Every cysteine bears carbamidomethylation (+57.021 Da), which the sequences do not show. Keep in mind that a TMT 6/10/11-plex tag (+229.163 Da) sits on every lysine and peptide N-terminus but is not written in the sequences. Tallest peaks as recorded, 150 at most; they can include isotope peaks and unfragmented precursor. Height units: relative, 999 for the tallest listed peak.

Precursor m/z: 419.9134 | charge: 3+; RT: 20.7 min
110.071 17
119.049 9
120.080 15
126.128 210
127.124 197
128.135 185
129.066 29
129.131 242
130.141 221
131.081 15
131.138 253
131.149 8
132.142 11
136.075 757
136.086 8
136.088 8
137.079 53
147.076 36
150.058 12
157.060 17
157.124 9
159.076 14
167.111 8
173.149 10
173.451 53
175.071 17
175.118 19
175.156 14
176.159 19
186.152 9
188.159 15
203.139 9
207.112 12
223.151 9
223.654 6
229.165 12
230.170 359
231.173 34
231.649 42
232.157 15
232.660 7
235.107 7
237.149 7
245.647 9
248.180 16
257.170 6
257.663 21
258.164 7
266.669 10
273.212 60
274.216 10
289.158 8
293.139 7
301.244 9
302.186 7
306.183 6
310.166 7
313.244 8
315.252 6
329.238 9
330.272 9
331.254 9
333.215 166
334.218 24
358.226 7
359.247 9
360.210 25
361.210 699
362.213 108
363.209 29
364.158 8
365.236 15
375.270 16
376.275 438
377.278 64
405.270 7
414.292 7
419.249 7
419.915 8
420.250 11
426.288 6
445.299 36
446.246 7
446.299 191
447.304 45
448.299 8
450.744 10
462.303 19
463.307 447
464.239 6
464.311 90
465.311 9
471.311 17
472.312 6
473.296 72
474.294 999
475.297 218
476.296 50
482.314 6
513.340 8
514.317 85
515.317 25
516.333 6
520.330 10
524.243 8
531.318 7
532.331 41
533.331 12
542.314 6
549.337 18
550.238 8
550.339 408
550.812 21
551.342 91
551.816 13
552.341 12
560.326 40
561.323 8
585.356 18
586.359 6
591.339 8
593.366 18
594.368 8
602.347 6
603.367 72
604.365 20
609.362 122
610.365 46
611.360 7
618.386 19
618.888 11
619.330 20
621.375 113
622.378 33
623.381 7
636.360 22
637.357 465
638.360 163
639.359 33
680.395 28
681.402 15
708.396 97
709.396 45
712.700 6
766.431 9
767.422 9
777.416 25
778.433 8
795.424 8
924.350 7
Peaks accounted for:
y(1) +K 376.275
y(2) +S 463.307
y(2)²⁺ 232.157
y(3) +S 550.339
y(4) +A 621.375
b(1) +M 361.210
b(2) +L 474.294
b(3) +Y 637.357
b(4) +A 708.396
b(5) +S 795.424
y(1)-NH3 359.247
y(2)-H2O 445.299
y(2)-H2O²⁺ 223.151
y(3)-H2O 532.331
y(3)-H2O²⁺ 266.669
y(4)-H2O 603.367
y(4)-H2O²⁺ 302.186
y(5)-H2O 766.431
b(5)-H2O 777.416
a(1) 333.215
a(2) 446.299
a(3) 609.362
a(4) 680.395
precursor³⁺ 419.915
internal AS-CO 131.081
internal SS-CO 147.076
internal SS-H2O 157.060
internal AS 159.076
internal SS 175.071
internal YA-CO 207.112
internal YA 235.107
Y immonium 136.075
tag ion 230.170
reporter 126.128
reporter 127.124
reporter 128.135
reporter 129.131
reporter 130.141
reporter 131.138
reporter 131.149
reporter M+1 132.142
Y immonium M+1 137.079
tag ion M+1 231.173
y(2)²⁺ M+1 232.660
a(1) M+1 334.218
b(1) M+1 362.213
y(1) M+1 377.278
precursor³⁺ M+1 420.250
a(2) M+1 447.304
y(2) M+1 464.311
y(2) M+2 465.311
b(2) M+1 475.297
b(2) M+2 476.296
y(3)-H2O M+1 533.331
y(3) M+1 551.342
y(3) M+2 552.341
y(4)-H2O M+1 604.365
a(3) M+1 610.365
y(4) M+1 622.378
y(4) M+2 623.381
b(3) M+1 638.360
b(3) M+2 639.359
a(4) M+1 681.402
b(4) M+1 709.396
Top candidate: MLYASSK (confidence 50%); MIYASSK (confidence 50%)
These differ only by I and L, which have the same mass.
Precursor neutral mass: 1256.718 Da

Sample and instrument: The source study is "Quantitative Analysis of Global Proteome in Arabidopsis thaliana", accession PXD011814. Biological source: Arabidopsis thaliana. Sample conditions: material: seedling. The sample was digested using trypsin. Spectra were recorded on Q Exactive using HCD fragmentation.